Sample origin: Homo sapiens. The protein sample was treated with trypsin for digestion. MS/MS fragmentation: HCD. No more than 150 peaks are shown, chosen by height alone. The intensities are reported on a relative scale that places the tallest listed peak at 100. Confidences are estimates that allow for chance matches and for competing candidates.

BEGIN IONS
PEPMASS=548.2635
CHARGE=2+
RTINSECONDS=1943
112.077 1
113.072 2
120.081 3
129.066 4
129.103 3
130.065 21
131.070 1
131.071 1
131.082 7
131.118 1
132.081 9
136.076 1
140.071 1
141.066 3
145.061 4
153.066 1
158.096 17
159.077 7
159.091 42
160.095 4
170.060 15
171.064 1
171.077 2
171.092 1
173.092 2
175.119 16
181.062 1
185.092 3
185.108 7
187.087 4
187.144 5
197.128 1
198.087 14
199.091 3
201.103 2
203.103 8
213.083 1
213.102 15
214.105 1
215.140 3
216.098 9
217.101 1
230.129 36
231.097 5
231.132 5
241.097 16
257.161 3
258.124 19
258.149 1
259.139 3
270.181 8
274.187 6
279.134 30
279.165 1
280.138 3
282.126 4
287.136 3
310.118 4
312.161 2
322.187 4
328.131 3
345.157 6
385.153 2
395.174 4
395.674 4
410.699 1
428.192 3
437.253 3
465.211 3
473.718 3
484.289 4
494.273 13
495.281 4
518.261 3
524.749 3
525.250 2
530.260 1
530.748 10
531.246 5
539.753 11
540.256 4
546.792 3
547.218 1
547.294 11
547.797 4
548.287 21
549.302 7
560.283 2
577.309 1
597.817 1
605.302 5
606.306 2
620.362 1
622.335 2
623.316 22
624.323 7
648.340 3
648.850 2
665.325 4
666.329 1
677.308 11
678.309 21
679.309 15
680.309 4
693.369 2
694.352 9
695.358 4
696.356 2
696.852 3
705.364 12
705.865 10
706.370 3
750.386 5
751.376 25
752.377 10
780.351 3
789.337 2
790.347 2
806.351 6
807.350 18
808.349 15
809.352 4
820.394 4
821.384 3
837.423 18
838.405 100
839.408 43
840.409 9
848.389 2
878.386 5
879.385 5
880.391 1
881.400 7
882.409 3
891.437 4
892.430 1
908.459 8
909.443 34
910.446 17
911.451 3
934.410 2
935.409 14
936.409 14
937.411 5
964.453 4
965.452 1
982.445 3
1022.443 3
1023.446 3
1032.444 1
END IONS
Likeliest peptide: WASGAQ[+0.9840]GYVR (prob. 0.99)
Mods: deamidation on Q6 | Chemical formula: C49H70N14O15 | Share of listed intensity explained: 48% | Backbone bonds with an ion: 9 of 9 | Protein match: Nucleoside diphosphate-linked moiety X motif 6 (NUDT6, P53370) | Position in protein: 28-37 | Protein's organism: Homo sapiens | Measured neutral mass: 1094.512 Da | Stretches of unproven order: none
Annotation:
int(GA)	129.066
int(AS-CO)	131.082
Imm-Y	136.076
int(AS-H2O)	141.066
int(SG)	145.061
int(AS)	159.077
Imm-W	159.091
Imm-W 13C	160.095
y1	175.119
int(ASG-H2O)	198.087
int(ASG-H2O) 13C	199.091
int(ASG)	216.098
int(ASG) 13C	217.101
a2	230.129
a2 13C	231.132
y2-NH3	257.161
b2	258.124
y2	274.187
int(ASGA)	287.136
y5²⁺	312.161
b3	345.157
y8-H2O²⁺	410.699
y3	437.253
y4	494.273
y4 13C	495.281
prec-NH3²⁺	539.753
prec-NH3²⁺ 13C	540.256
y5	623.316
y5 13C	624.323
y6	694.352
y6 13C	695.358
y6 13C2	696.356
y7	751.376
y7 13C	752.377
y8-H2O	820.394
y8-NH3	821.384
y8	838.405
y8 13C	839.408
y8 13C2	840.409
y9-H2O	891.437
y9	909.443
y9 13C	910.446
y9 13C2	911.451